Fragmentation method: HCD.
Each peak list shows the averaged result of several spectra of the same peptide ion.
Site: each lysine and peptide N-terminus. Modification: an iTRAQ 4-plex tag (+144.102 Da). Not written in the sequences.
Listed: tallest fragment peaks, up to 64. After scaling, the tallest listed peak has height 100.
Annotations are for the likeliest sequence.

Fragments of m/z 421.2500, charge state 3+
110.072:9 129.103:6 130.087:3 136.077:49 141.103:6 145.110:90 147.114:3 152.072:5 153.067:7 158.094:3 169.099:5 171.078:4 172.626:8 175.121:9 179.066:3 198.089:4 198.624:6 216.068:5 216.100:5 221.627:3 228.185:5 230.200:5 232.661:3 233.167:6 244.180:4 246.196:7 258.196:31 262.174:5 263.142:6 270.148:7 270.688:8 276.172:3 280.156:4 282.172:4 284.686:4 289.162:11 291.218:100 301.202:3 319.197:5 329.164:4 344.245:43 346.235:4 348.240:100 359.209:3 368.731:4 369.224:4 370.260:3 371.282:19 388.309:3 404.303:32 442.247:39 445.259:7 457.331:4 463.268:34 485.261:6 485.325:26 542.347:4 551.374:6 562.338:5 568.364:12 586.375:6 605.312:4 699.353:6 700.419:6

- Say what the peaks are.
  291.218 y1+ +K, 348.240 y2+ +G, 463.268 y3+ +D, 562.338 y4+ +V, 258.196 b1+ +I, 371.282 b2+ +L, 485.325 b3+ +N, 586.375 b4+ +T, 700.419 b5+ +N, 445.259 y3-H2O+, 568.364 b4-H2O+, 230.200 a1+, 457.331 a3+, 198.089 NT-H2O internal, 216.100 NT internal, 145.110 tag ion

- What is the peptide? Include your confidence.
  ILNTNVDGK (99%)